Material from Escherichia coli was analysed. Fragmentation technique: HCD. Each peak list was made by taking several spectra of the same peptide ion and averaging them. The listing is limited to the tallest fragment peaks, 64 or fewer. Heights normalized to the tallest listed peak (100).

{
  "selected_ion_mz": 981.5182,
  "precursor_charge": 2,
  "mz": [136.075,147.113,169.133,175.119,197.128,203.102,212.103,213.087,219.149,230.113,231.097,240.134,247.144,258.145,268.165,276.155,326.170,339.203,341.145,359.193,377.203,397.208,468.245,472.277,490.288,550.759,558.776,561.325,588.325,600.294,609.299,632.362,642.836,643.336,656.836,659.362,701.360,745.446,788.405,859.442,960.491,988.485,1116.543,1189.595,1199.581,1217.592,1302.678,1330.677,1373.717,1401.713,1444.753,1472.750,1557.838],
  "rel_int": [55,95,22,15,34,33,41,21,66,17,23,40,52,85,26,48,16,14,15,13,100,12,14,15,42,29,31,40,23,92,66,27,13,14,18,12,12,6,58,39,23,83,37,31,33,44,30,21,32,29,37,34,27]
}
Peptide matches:
  VFANRAEAEQTLAALTEK [99%]
Formula: C85H140N24O29
Protein: UPF0381 protein YfcZ (yfcZ, P0AD33)
Residues: 33-50
Species: Escherichia coli
Fragment ions:
ion	m/z
y1	147.11
internal-TE-CO	203.10
internal-QT-H2O	212.10
internal-TE-H2O	213.09
a2	219.15
internal-QT	230.11
internal-TE	231.10
b2	247.14
y2-H2O	258.15
y2	276.16
y3-H2O	359.19
y3	377.20
y4-H2O	472.28
y4	490.29
b10++	558.78
y5	561.33
b5	588.33
b11-H2O++	600.29
b11++	609.30
y6	632.36
y12-H2O++	643.34
b12-H2O++	656.84
b6	659.36
b13++	701.36
y7	745.45
b7	788.41
b8	859.44
a9	960.49
b9	988.49
b10	1116.54
a11	1189.60
b11-H2O	1199.58
b11	1217.59
a12	1302.68
b12	1330.68
a13	1373.72
b13	1401.71
a14	1444.75
b14	1472.75